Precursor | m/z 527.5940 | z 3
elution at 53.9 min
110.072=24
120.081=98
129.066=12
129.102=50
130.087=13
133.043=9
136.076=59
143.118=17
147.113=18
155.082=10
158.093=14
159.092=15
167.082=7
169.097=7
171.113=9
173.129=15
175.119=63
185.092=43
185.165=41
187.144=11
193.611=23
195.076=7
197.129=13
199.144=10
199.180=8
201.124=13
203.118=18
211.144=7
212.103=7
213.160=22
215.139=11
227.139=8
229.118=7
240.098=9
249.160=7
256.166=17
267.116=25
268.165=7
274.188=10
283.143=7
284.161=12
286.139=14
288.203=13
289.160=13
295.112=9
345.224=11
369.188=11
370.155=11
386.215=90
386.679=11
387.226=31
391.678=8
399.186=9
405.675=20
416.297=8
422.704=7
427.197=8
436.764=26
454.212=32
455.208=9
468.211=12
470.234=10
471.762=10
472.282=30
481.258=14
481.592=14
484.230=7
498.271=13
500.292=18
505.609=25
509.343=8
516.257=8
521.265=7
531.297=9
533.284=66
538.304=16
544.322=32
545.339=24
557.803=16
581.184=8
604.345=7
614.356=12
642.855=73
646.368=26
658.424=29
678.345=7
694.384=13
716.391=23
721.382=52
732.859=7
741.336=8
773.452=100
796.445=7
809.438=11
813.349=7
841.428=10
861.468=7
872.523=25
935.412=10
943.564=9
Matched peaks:
y1 +R: 175.119
y3 +GG: 289.160
y4 +P: 386.215
y4++: 193.611
y5 +F: 533.284
y6 +I: 646.368
y7 +Y: 809.438
b2 +[Delta:H(2)C(2)]-LS: 227.139
b6++: 386.679
b7 +Y: 935.412
b7++: 468.211
y1-NH3: 158.093
y4-NH3: 369.188
y5-NH3: 516.257
a2: 199.144
internal-PGG: 212.103
internal-PC[Carbamidomethyl]C[Carbamidomethyl]Y: 581.184
immonium F: 120.081
immonium C(cam): 133.043
immonium Y: 136.076
Matches:
* [Delta:H(2)C(2)]-LSKPC[Carbamidomethyl]C[Carbamidomethyl]YIFPGGR (confidence 0.85)
* something else (confidence 0.15)
Mods: an acetaldehyde adduct on the N-terminus, carbamidomethylation on C5 and carbamidomethylation on C6 | Monoisotopic mass: 1579.7639 Da | Explained intensity: 29% | Backbone bonds with an ion: 7 of 12 | Precursor neutral mass: 1579.760 Da

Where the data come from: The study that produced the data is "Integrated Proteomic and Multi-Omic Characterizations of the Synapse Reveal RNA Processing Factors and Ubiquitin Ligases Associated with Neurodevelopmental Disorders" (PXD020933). Species in the dataset: Homo sapiens and Mus musculus. Cleaved with trypsin. MS/MS on Q Exactive, fragmentation by HCD.